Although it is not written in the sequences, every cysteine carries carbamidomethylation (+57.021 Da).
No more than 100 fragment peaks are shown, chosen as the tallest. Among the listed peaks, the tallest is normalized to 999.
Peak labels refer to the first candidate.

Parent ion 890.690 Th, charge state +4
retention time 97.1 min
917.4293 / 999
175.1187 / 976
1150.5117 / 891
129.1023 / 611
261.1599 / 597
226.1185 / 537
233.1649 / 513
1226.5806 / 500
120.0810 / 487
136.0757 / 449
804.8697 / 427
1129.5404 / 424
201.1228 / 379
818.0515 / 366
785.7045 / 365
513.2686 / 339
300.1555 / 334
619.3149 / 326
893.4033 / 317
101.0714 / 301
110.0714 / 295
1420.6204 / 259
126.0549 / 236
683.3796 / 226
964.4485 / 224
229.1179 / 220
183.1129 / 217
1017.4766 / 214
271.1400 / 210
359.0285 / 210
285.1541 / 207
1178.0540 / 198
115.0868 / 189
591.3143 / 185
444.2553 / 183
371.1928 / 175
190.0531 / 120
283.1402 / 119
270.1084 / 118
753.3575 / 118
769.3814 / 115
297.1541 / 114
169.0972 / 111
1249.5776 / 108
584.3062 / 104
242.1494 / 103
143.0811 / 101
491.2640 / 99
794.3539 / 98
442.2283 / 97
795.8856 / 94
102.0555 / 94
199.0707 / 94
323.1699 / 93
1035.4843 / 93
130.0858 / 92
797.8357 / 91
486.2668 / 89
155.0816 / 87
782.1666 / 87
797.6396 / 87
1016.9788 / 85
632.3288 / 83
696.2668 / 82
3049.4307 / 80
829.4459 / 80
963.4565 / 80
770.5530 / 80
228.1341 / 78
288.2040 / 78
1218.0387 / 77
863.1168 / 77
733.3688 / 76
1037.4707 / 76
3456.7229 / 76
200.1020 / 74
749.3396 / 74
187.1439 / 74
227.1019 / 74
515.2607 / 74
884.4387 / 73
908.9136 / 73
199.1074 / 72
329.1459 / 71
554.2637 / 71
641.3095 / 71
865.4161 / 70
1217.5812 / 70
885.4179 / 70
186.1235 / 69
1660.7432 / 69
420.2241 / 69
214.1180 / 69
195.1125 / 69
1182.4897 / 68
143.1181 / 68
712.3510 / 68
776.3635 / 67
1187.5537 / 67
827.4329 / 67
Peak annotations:
917.4293 y18 2+
175.1187 y1
1226.5806 y24 2+
136.0757 imm. Y
804.8697 y16 2+
1129.5404 y22 2+
201.1228 a2
818.0515 y24 3+
785.7045 y23 3+
513.2686 b6
300.1555 b3
619.3149 int. PPPQAQ
101.0714 imm. Q
229.1179 b2
1017.4766 y20 2+ isotope
271.1400 int. AAQ
285.1541 int. AAAA
1178.0540 y23 2+
371.1928 b4
283.1402 int. QGP
753.3575 y22 3+
769.3814 b9
297.1541 int. PQA
584.3062 b7
491.2640 int. PPPQA
442.2283 b5
323.1699 int. PPQ
1016.9788 y20 2+
908.9136 y18-NH3 2+
1217.5812 y24-H2O 2+
420.2241 int. PPPQ
214.1180 int. AAA
712.3510 b8
Sequence: DLAAAAAQGPQLPPPQAQPQPSGTGGGVSGQDRYDR isolated at M+1 - 0.90
Modified residues: none | Molecular formula: C150H236N48O53 | Calculated mass: 3557.7247 Da | Backbone bonds with an ion: 15 of 35 | Taxon: Homo sapiens

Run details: organism=Homo sapiens. The study maps proteome changes in primary human peripheral blood mononuclear cells upon inflammatory stimulation and subsequent dexamethasone treatment. This dataset holds the nuclear protein fraction of untreated control cells from three donors, each split into four fractions and measured twice. Proteolysis was carried out with trypsin. Fragmentation type: HCD.